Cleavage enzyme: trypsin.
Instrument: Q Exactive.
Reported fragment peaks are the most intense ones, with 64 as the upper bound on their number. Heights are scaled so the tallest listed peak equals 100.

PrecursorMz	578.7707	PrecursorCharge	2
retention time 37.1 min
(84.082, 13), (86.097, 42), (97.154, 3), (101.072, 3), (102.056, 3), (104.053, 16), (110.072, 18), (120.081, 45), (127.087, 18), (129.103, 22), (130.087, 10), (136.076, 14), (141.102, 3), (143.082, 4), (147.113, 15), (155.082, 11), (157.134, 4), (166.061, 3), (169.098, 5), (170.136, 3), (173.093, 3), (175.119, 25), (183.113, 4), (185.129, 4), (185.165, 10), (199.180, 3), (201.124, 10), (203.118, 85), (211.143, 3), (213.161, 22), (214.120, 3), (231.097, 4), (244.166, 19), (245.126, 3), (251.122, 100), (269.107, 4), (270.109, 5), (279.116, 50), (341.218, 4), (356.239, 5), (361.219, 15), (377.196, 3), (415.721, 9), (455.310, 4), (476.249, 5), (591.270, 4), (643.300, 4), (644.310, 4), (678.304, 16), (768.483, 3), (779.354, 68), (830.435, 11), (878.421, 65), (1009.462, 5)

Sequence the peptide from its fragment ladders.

For the precursor at m/z 578.7707 in charge state 2+, the neutral mass is 1155.527 Da.

y series from the C-terminal end, starting value H2O + H+ (19.018):
y1 175.119: +156.101 = R
y3 361.219: +186.100 = maybe S + V; order not shown
y4 476.249: +115.030 = D
y5 591.270: +115.021 = D
y6 678.304: +87.034 = S
y7 779.354: +101.050 = T
y8 878.421: +99.067 = V
y9 1009.462: +131.041 = M
Difference between MH+ and the last y ion: 147.07 = F

These singly charged ions give only part of the sequence: FMVTSDD[gap 186.100]R.

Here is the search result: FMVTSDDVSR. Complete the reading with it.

186.100 Da is VS, whose residues add up to 186.100.
The whole peptide comes to 1155.523 Da, against 1155.527 measured.

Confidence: secure, 99%
Fragment annotation: {"104.053": "imm(M)", "120.081": "imm(F)", "175.119": "y1", "183.113": "VT-H2O internal", "201.124": "VT internal", "245.126": "y2-NH3", "251.122": "a2", "279.116": "b2", "361.219": "y3", "476.249": "y4", "591.270": "y5", "678.304": "y6", "779.354": "y7", "878.421": "y8", "1009.462": "y9"}